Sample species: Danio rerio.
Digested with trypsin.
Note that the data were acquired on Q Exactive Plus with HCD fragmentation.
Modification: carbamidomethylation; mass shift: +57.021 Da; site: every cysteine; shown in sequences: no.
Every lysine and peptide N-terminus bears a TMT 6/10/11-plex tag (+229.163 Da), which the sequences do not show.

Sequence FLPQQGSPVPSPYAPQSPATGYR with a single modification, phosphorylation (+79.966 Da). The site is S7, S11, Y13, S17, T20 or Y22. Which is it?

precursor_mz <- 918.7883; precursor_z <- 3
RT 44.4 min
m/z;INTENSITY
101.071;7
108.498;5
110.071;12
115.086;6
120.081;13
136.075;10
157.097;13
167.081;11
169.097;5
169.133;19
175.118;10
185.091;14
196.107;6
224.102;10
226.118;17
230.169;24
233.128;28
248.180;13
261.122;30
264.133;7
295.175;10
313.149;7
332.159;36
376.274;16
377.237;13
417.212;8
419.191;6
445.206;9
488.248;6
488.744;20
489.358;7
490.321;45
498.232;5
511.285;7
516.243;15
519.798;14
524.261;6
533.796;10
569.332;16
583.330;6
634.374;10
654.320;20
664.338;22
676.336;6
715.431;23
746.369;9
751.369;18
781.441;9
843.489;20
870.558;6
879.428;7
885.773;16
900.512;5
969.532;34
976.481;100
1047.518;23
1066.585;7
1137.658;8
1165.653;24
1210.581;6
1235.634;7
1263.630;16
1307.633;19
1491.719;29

Ion evidence (y14(2+) at 746.369, b9 at 1263.630 and y14 at 1491.719) fits S7, not S11. Looking at y12(2+) at 654.320, y12 at 1307.633 and y14 at 1491.719, the match is with S7, not with Y13. A modification at S7 accounts for y9 at 976.481, y10 at 1047.518 and y14 at 1491.719, whereas one at S17 does not. The answer is S7, corresponding to FLPQQGS(+79.97)PVPSPYAPQSPATGYR.

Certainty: 99%
Assignments:
y1 +R 175.118
y6 664.338
y7 +S 751.369
y8 +Q 879.428
y9 +P 976.481
y9(2+) 488.744
y10 +A 1047.518
y10(2+) 524.261
y11 +Y 1210.581
y12 +P 1307.633
y12(2+) 654.320
y14 +PS 1491.719
y14(2+) 746.369
b1 +F 377.237
b2 +L 490.321
b4 +PQ 715.431
b5 +Q 843.489
b6 +G 900.512
b9 +S(+79.97)PV 1263.630
b7-H3PO4 969.532
b8-H3PO4 1066.585
b9-H3PO4 1165.653
a9 1235.634
PS-CO internal 157.097
PS-H2O internal 167.081
AP internal 169.097
PS internal 185.091
PQ internal 226.118
PY-CO internal 233.128
PY internal 261.122
PQS internal 313.149
PYA internal 332.159
SPYA internal 419.191
PSPY internal 445.206
PSPYA internal 516.243
immonium Q 101.071
immonium F 120.081
immonium Y 136.075
tag ion 230.169